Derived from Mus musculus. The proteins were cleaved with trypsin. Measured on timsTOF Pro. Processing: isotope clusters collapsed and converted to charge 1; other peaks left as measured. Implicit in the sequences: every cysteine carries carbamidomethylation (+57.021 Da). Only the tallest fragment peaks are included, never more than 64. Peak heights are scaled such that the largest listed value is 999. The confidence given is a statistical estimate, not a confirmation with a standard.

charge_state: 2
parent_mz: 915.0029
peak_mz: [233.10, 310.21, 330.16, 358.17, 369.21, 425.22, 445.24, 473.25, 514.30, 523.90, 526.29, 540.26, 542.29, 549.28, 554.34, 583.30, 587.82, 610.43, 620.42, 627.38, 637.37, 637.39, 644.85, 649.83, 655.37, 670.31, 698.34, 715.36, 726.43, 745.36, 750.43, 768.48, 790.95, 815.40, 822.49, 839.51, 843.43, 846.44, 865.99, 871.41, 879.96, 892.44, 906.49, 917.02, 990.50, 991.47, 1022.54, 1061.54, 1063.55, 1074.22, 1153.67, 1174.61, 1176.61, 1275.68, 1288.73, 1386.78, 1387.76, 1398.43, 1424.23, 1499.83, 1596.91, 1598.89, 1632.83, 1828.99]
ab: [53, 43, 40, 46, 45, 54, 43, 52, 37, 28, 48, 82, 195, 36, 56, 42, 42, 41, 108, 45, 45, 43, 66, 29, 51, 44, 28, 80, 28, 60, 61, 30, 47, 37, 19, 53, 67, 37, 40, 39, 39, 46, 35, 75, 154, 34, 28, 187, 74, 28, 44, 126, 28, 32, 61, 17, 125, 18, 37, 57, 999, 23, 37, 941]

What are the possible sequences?
1. TMPLVLLAFQDKPEAR, 0.99

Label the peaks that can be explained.
843.43 = y7, 990.50 = y8 +F, 1061.54 = y9 +A, 1174.61 = y10 +L, 587.82 = y10^2, 1386.78 = y12 +VL, 750.43 = y13^2 +L, 1596.91 = y14 +P, 233.10 = b2 +TM, 542.29 = b5 +PLV, 768.48 = b7 +LL, 839.51 = b8 +A, 358.17 = y3-17, 698.34 = y6-17, 425.22 = b4-18, 637.37 = b6-18, 906.49 = parent-17^2, 310.21 = internal PLV

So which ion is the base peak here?
The signal at m/z 1596.91 corresponds to y14, namely the last 14 residues (PLVLLAFQDKPEAR), charge 1+.